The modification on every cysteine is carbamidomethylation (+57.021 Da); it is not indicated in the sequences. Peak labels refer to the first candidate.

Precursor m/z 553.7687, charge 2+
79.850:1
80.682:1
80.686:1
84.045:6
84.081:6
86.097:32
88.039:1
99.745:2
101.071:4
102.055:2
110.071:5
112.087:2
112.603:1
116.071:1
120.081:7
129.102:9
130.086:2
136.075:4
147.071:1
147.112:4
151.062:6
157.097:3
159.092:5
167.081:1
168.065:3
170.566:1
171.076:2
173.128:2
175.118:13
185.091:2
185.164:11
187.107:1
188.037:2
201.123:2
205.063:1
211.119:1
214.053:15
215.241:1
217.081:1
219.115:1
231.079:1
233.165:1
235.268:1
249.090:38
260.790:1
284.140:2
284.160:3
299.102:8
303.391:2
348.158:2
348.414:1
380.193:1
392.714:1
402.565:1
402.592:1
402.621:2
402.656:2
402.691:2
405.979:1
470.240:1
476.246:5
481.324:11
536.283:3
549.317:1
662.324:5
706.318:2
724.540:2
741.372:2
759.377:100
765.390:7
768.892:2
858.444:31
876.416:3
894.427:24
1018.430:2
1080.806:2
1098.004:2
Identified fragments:
88.039 imm. D
112.087 imm. R-NH3
159.092 imm. W
175.118 y1
185.091 b2-CH4SO
187.107 int SV
231.079 b2-H2O
249.090 b2
284.140 int PW
284.160 b3-CH4SO
348.158 b3
380.193 y6 2+
470.240 int VPWS
476.246 y4
662.324 y5
741.372 y6-H2O
759.377 y6
858.444 y7
Rank 1: TM[Oxidation]VPWSVDR [99%]
PTMs: oxidation on M2; Calculated monoisotopic mass: 1105.5226 Da

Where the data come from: Sample species: Schistosoma mansoni. Sample details: material: esophageal fragment of adult worm; time: adult, 45 days after mouse infection. Peptides were produced with trypsin as the protease. The instrument used was Q Exactive HF.